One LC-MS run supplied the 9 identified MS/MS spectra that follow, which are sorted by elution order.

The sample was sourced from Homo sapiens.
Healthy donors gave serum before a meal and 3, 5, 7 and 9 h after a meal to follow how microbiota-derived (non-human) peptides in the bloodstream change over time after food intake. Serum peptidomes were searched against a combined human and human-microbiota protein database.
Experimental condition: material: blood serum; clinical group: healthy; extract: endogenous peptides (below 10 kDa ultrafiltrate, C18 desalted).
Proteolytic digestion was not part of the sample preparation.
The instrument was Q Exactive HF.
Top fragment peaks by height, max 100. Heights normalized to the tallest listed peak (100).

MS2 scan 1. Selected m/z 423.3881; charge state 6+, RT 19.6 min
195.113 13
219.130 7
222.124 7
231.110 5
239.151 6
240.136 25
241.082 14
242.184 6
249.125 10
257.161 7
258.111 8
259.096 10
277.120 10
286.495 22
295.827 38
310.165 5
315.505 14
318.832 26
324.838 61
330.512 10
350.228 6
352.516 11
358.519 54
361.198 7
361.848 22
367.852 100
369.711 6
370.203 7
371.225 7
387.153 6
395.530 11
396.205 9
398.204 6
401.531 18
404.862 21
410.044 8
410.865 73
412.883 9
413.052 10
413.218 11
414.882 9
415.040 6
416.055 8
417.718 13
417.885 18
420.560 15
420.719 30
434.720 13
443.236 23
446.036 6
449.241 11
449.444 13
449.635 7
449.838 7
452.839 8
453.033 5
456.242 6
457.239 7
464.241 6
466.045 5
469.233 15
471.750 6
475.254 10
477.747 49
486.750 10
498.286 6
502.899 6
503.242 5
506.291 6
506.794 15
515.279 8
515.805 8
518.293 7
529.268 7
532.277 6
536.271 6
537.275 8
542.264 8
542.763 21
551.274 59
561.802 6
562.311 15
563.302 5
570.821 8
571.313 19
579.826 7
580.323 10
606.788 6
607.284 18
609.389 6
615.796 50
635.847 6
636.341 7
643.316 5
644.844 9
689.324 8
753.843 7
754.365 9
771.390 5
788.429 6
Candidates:
* RRRGETESEEFEKLKQKQQE - strong, 90%
Intensity explained: 50%; Bonds covered: 9 of 19; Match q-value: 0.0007
Fragment assignments:
532.277  y4
788.429  y6
579.826  y9++
219.130  b5+++
443.236  b7++
295.827  b7+++
486.750  b8++
324.838  b8+++
551.274  b9++
367.852  b9+++
615.796  b10++
410.865  b10+++
689.324  b11++
753.843  b12++
502.899  b12+++
258.111  y2-H2O
259.096  y2-NH3
387.153  y3-NH3
506.794  y8-NH3++
570.821  y9-H2O++
571.313  y9-NH3++
644.844  y10-NH3++
369.711  b6-H2O++
370.203  b6-NH3++
434.720  b7-NH3++
477.747  b8-H2O++
542.264  b9-H2O++
542.763  b9-NH3++
606.788  b10-H2O++
607.284  b10-NH3++
242.184  int(KL)
249.125  int(EF-CO)
257.161  int(KQ)
277.120  int(EF)

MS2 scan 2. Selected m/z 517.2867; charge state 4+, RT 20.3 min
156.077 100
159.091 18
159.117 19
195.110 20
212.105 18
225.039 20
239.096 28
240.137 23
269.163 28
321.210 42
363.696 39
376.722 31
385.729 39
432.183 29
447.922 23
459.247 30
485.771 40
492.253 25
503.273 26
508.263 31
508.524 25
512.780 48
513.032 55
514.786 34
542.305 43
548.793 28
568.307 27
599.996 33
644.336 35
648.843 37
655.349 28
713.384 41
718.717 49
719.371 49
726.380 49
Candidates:
* RVKEKEAELKEAEKELH - very strong, 99%
Intensity explained: 53%; Bonds covered: 8 of 16; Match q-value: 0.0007
Fragment assignments:
156.077  y1
269.163  y2
655.349  y5
726.380  y6
363.696  y6++
492.253  y8++
648.843  y11++
321.210  b5++
385.729  b6++
485.771  b8++
542.305  b9++
599.996  b15+++
376.722  b6-H2O++
512.780  precursor-H2O++++
513.032  precursor-NH3++++

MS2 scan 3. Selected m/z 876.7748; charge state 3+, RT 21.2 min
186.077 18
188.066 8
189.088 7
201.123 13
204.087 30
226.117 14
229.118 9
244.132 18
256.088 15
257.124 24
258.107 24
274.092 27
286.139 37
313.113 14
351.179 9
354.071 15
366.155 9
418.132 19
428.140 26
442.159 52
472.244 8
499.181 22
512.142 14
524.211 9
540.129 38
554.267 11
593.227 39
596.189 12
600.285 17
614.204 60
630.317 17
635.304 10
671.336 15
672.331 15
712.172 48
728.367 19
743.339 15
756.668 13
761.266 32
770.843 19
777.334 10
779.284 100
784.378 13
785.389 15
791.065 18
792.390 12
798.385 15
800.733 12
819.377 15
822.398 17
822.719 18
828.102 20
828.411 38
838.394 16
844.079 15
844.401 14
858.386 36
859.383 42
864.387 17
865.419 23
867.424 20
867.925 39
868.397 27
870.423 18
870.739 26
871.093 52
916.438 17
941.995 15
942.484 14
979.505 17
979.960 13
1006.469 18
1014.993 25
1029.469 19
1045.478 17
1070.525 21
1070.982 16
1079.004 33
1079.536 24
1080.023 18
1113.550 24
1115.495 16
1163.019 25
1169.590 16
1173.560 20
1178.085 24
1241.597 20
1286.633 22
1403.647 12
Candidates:
* VEDKQAGEEEKVLKEKEQQQQQ - strong, 90%
Intensity explained: 17%; Bonds covered: 8 of 21; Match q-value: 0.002
Fragment assignments:
916.438  y7
1045.478  y8
979.505  y16++
800.733  y20+++
229.118  b2
472.244  b4
671.336  b6
728.367  b7
1115.495  b10
1113.550  b19++
257.124  y2-H2O
258.107  y2-NH3
941.995  y15-H2O++
942.484  y15-NH3++
1070.525  y18-NH3++
201.123  a2
871.093  precursor-NH3+++

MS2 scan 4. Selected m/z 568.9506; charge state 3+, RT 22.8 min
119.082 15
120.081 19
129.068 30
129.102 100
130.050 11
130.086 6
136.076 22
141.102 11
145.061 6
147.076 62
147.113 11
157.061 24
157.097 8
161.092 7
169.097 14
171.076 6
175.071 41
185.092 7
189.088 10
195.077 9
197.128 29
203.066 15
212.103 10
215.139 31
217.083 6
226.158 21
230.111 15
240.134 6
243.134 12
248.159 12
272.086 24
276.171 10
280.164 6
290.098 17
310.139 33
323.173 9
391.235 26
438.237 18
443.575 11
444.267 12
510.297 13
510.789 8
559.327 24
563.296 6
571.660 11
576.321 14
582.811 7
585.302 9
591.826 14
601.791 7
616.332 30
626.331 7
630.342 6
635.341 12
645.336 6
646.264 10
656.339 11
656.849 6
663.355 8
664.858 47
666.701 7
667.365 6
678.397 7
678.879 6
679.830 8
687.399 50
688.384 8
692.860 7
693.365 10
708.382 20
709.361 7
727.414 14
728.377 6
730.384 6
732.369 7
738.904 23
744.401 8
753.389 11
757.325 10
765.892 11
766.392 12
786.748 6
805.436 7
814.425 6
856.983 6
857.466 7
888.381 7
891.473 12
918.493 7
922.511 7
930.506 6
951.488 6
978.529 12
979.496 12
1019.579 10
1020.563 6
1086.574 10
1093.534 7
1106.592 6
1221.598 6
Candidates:
* SSDSPPRPQPAFKYQ - very strong, 99%
Intensity explained: 31%; Bonds covered: 10 of 14; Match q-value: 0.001
Fragment assignments:
147.076  y1
310.139  y2
438.237  y3
585.302  y4
656.339  y5
753.389  y6
616.332  y10++
664.858  y11++
765.892  y13++
175.071  b2
290.098  b3
130.050  y1-NH3
157.061  b2-H2O
272.086  b3-H2O
323.173  int(PQP)
576.321  int(PPRPQ)
120.081  imm F
136.076  imm Y
766.392  y13++ iso1

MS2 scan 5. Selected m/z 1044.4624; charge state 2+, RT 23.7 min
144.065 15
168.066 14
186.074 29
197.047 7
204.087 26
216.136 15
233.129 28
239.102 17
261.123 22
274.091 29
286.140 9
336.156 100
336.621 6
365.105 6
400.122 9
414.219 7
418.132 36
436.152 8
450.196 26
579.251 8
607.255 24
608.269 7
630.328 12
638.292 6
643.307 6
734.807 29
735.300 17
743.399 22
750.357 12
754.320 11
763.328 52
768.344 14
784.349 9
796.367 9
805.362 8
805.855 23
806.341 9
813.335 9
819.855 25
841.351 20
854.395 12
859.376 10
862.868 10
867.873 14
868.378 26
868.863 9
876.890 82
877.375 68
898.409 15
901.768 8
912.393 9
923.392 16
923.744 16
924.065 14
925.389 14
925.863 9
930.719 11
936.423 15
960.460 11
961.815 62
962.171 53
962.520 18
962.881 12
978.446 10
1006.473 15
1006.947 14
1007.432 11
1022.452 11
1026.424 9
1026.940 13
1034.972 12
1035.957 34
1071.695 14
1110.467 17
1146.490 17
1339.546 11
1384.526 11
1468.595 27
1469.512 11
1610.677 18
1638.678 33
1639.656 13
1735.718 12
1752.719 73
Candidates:
* SGGPGNHPHGPDASAEGLNPYG - strong, 90%
Intensity explained: 33%; Bonds covered: 9 of 21; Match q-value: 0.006
Fragment assignments:
239.102  y2
336.156  y3
450.196  y4
978.446  y10
607.255  b7
898.409  b10
1110.467  b12
1468.595  b16
734.807  b16++
763.328  b17++
819.855  b18++
876.890  b19++
1006.947  b21++
960.460  y10-H2O
754.320  b17-H2O++
1735.718  b19-NH3
867.873  b19-H2O++
868.378  b19-NH3++
1035.957  precursor-NH3++

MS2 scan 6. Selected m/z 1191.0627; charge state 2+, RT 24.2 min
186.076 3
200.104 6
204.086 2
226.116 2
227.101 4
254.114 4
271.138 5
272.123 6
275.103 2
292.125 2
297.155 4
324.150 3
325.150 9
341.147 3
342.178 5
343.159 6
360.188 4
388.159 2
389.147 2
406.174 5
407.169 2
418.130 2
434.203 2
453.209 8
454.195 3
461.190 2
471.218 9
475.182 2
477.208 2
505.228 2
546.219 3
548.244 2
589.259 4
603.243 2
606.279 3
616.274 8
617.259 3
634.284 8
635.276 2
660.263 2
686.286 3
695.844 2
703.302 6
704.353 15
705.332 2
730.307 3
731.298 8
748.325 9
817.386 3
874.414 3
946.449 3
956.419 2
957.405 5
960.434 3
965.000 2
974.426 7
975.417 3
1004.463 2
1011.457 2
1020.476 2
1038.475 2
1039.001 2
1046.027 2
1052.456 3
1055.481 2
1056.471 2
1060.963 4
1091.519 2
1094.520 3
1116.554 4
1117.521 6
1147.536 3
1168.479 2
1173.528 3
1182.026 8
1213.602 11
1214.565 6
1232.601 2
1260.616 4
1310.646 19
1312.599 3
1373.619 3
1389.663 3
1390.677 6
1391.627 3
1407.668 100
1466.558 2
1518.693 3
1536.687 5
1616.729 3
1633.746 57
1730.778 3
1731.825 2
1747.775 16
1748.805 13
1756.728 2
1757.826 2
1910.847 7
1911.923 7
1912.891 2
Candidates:
* EAAAQYNPEPPPPRTHYSNIE - very strong, 99%
Intensity explained: 34%; Bonds covered: 10 of 20; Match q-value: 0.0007
Fragment assignments:
1116.554  y9
1213.602  y10
1310.646  y11
704.353  y12++
817.386  y14++
874.414  y15++
272.123  b3
343.159  b4
471.218  b5
634.284  b6
748.325  b7
974.426  b9
1117.521  b20++
1390.677  y12-NH3
695.844  y12-NH3++
1011.457  y17-NH3++
254.114  b3-H2O
325.150  b4-H2O
453.209  b5-H2O
454.195  b5-NH3
616.274  b6-H2O
617.259  b6-NH3
730.307  b7-H2O
731.298  b7-NH3
956.419  b9-H2O
957.405  b9-NH3
271.138  int(AAQ)
341.147  int(NPE)
342.178  int(AAAQ)
388.159  int(HYS)
406.174  int(QYN)
434.203  int(AAQY)
477.208  int(AQYN)

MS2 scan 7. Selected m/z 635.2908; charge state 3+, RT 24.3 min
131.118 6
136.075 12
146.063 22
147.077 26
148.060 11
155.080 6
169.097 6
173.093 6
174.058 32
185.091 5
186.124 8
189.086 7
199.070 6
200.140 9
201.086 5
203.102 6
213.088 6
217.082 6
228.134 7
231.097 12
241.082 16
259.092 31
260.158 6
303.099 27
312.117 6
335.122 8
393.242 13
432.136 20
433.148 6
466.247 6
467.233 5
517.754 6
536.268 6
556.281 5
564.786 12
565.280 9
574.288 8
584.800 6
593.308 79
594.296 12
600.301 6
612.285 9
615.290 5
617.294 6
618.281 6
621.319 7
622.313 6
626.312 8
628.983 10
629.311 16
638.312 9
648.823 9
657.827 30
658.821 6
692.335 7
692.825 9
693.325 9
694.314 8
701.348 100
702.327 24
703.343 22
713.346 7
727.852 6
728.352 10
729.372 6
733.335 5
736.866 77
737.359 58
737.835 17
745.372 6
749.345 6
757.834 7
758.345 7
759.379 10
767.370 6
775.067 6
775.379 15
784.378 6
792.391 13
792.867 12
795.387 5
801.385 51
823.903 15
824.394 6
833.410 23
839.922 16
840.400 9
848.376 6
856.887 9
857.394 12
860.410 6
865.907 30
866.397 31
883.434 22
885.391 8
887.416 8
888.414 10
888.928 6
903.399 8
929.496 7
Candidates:
* [+42.0106]-MEEASEGGGNDRVRNLQ - very strong, 99%
Intensity explained: 54%; Bonds covered: 10 of 16; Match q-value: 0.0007
Fragment assignments:
147.077  y1
260.158  y2
393.242  y6++
564.786  y10++
593.308  y11++
657.827  y12++
701.348  y13++
736.866  y14++
801.385  y15++
865.907  y16++
174.058  b1
303.099  b2
432.136  b3
556.281  y10-NH3++
584.800  y11-NH3++
648.823  y12-H2O++
692.335  y13-H2O++
692.825  y13-NH3++
727.852  y14-H2O++
728.352  y14-NH3++
792.391  y15-H2O++
792.867  y15-NH3++
856.887  y16-H2O++
857.394  y16-NH3++
146.063  a1
173.093  int(EA-CO)
189.086  int(SE-CO)
199.070  int(SE-H2O)
200.140  int(NL-CO)
201.086  int(EA)
217.082  int(SE)
228.134  int(NL)
231.097  int(EE-CO)
241.082  int(EE-H2O)
259.092  int(EE)
693.325  y13-NH3++ iso1

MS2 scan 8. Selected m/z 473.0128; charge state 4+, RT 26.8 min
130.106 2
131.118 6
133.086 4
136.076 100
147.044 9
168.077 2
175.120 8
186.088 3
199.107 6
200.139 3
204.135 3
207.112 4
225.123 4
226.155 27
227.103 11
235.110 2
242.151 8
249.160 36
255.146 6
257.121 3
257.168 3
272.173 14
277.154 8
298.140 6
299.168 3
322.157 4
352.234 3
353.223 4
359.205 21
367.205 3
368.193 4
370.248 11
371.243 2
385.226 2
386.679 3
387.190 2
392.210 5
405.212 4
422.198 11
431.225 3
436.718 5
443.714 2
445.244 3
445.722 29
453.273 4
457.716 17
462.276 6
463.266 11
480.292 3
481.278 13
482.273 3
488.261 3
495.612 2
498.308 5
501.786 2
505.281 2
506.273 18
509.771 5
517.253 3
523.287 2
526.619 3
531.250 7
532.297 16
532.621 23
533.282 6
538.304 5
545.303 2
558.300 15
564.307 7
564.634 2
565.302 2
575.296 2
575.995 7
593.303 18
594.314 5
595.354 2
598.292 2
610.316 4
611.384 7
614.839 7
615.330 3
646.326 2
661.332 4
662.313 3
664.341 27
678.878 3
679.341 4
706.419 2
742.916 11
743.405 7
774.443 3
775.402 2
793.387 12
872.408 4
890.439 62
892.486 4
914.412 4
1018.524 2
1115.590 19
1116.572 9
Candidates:
* YLQGAKIPKPEASFSPR - very strong, 99%
Intensity explained: 66%; Bonds covered: 15 of 16; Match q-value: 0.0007
Fragment assignments:
175.120  y1
272.173  y2
359.205  y3
506.273  y4
593.303  y5
664.341  y6
793.387  y7
890.439  y8
445.722  y8++
1018.524  y9
509.771  y9++
1115.590  y10
558.300  y10++
614.839  y11++
678.878  y12++
742.916  y14++
495.612  y14+++
538.304  y15+++
575.995  y16+++
277.154  b2
405.212  b3
533.282  b5
774.443  b7
255.146  y2-NH3
488.261  y4-H2O
575.296  y5-H2O
646.326  y6-H2O
436.718  y8-H2O++
249.160  a2
505.281  a5
186.088  int(QG)
199.107  int(PE-CO)
200.139  int(AK)
207.112  int(SF-CO)
226.155  int(PK)
227.103  int(PE)
235.110  int(SF)
242.151  int(LQ)
298.140  int(PEA)
370.248  int(GAKI)
523.287  int(PKPEA)
136.076  imm Y

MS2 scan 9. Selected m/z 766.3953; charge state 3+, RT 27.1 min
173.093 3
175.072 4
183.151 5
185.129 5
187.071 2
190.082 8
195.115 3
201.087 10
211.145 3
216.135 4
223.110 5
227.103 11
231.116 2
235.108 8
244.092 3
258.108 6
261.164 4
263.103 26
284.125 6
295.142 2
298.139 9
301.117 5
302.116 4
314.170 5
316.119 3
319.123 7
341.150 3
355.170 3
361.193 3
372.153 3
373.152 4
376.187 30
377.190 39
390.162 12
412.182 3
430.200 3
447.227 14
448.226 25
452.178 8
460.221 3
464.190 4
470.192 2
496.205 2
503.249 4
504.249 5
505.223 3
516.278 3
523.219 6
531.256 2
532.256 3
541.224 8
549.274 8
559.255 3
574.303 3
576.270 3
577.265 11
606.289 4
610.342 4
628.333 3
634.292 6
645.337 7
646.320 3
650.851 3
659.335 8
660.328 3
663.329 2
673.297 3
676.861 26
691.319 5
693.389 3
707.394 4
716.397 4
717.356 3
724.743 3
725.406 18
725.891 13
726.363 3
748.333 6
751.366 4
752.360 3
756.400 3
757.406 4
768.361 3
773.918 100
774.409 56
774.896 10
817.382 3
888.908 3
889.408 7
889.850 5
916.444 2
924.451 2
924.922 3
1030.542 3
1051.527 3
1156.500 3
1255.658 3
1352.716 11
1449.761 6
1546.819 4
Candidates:
* EGGPEAPIPPPPQPREKVSSID - strong, 90%
Intensity explained: 28%; Bonds covered: 10 of 21; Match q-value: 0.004
Fragment assignments:
1030.542  y9
1255.658  y11
628.333  y11++
1352.716  y12
676.861  y12++
1449.761  y13
1546.819  y14
773.918  y14++
187.071  b2
244.092  b3
341.150  b4
470.192  b5
541.224  b6
751.366  b8
452.178  b5-H2O
523.219  b6-H2O
284.125  int(GPE)
298.139  int(PEA)